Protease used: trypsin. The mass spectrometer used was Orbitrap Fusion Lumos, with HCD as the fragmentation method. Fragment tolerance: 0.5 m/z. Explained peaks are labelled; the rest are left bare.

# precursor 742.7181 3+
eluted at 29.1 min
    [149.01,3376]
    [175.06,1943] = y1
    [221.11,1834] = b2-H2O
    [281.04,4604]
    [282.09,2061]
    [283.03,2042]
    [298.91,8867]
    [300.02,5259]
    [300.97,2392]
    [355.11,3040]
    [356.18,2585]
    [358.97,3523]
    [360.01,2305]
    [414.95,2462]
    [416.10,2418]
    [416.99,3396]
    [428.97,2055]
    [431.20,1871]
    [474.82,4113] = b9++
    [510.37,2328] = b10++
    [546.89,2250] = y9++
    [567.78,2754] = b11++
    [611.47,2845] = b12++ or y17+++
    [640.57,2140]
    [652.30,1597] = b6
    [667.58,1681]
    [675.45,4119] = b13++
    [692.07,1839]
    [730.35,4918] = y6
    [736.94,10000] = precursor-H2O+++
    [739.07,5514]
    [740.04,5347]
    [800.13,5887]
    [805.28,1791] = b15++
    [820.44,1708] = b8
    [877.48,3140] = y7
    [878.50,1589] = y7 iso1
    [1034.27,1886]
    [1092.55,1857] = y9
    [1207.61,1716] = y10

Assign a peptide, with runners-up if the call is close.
{"THRGLSPAQADSQFLENAKR": "99%"}

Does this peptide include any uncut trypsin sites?
Missed cleavages: 2; C-terminal to R3 and K19.